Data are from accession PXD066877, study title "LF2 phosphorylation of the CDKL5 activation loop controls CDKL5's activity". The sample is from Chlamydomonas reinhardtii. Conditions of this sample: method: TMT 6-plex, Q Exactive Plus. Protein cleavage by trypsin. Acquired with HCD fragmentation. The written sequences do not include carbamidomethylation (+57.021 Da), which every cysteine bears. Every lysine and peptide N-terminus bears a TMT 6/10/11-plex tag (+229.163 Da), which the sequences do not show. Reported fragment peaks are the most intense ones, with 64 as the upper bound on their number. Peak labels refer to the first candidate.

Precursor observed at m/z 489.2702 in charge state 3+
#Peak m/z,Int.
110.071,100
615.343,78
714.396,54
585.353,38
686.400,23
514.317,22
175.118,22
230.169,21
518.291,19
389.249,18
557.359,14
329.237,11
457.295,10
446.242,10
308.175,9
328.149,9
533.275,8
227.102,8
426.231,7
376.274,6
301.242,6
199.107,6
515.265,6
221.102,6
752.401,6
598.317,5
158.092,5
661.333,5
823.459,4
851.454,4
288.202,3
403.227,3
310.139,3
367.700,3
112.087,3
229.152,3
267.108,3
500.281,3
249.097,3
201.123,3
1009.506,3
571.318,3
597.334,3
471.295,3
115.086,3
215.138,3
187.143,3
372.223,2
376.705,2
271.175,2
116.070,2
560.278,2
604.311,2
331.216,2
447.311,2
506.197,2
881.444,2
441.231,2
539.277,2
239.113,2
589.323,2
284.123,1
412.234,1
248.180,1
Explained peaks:
175.118 y1
288.202 y2
389.249 y3
518.291 y4
615.343 y5
308.175 y5²⁺
752.401 y6
376.705 y6²⁺
881.444 y7
1009.506 y9
329.237 b1
457.295 b2
514.317 b3
585.353 b4
714.396 b5
851.454 b6
426.231 b6²⁺
539.277 b8²⁺
158.092 y1-NH3
271.175 y2-NH3
372.223 y3-NH3
500.281 y4-H2O
597.334 y5-H2O
598.317 y5-NH3
367.700 y6-H2O²⁺
560.278 y10-H2O²⁺
301.242 a1
557.359 a4
686.400 a5
823.459 a6
187.143 internal-TL-CO
199.107 internal-PE-CO
215.138 internal-TL
227.102 internal-PE
239.113 internal-EH-CO
249.097 internal-EH-H2O
267.108 internal-EH
310.139 internal-PET-H2O
328.149 internal-PET
441.231 internal-PETL
110.071 imm H
112.087 imm R-NH3
230.169 intact tag
Top candidate: VQGAEHPETLR
Probability correct: 99%
Modified residues: only the fixed ones
Formula: C60[13C]4H105N18[15N]O20
Theoretical neutral mass: 1464.7888 Da
Mass error: -0.0 ppm
Explained intensity: 88%
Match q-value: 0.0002
Organism: Chlamydomonas reinhardtii
Measured neutral mass: 1464.789 Da
Stretches of unproven order: none